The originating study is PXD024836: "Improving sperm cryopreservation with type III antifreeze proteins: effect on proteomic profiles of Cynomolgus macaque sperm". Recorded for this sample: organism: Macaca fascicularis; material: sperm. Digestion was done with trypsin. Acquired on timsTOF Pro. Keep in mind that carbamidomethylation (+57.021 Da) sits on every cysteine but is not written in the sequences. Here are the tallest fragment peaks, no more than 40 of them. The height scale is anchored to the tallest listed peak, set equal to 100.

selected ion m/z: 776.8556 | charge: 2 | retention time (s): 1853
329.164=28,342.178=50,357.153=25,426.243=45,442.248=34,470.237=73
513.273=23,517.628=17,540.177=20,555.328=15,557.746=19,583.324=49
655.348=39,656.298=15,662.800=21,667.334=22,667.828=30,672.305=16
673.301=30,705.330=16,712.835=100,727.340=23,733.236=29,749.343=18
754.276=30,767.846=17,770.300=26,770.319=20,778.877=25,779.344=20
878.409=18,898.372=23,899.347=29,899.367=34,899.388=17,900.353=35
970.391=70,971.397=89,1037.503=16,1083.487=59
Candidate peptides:
- GAPMLLAEN(-nh3)CSPGPR, probability 0.75
Precursor neutral mass: 1551.697 Da
Fragment annotation: 329.16 -> a4 | 357.15 -> b4 | 426.24 -> y4 | 442.25 -> a5 | 470.24 -> b5 | 513.27 -> y5 | 555.33 -> a6 | 583.32 -> b6 | 655.35 -> internal-PMLLAE | 673.30 -> y6 | 712.84 -> y13++ | 767.85 -> precursor-H2O++ | 770.32 -> y7 | 899.37 -> y8 | 970.39 -> y9 | 1083.49 -> y10